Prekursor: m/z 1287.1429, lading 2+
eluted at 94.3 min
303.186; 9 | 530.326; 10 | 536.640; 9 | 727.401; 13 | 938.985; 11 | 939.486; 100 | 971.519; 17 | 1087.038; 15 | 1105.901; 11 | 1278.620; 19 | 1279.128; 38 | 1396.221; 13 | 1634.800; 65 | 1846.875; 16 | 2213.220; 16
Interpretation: AVTELGRPDAEYWNSQPEILER
Probability correct: 0.60
Observed mass: 2572.271 Da
Ion assignments:
- b9, 939.486
- y13, 1634.800
- parent-NH3 2+ isotope, 1279.128
- parent-NH3 2+, 1278.620
- y8, 971.519
- y15, 1846.875
- y18 2+, 1087.038
- b7, 727.401
- y4, 530.326

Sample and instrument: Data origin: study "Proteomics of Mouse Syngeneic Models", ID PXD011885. The sample was obtained from Mus musculus. Experimental condition: strain: A20; tumor type: B cell lymphoma; extract: membrane-enriched fraction. Proteolytic enzyme: trypsin. MS2 spectra: HCD, acquired on Q Exactive.